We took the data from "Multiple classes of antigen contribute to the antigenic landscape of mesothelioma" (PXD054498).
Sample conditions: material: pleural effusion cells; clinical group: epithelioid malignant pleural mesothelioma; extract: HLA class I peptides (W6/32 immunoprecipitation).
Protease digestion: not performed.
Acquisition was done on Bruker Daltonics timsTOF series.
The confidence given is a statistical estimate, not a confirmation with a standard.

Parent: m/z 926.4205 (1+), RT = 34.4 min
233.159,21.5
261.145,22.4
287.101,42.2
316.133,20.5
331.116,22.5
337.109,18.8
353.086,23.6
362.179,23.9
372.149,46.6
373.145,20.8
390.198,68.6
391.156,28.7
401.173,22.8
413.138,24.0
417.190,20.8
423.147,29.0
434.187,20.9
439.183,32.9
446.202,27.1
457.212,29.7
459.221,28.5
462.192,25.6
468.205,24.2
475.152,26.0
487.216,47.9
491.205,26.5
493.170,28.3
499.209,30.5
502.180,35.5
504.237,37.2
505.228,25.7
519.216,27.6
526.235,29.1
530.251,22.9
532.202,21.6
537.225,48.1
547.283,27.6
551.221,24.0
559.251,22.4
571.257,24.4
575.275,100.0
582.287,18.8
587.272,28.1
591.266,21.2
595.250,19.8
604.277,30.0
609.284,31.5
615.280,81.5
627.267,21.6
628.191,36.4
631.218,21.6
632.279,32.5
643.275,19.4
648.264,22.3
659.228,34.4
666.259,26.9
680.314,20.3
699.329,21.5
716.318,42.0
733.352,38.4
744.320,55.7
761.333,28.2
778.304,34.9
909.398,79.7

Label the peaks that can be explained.
y5 537.225
y6 666.259
b3 390.198
b4 504.237
b5 575.275
b6 632.279
b7 761.333
y5-H2O 519.216
y6-H2O 648.264
b4-NH3 487.216
b6-NH3 615.280
b7-NH3 744.320
a2 233.159
a5 547.283
precursor-NH3 909.398
ENAG internal 372.149
FEN-H2O internal 373.145
FEN internal 391.156
FENA internal 462.192

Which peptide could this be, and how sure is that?
LFENAGEF [confident, 99%]

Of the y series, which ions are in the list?
y5 and y6.

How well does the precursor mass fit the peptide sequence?
The calculated value is m/z 926.4254, and the resulting error is -5.3 ppm.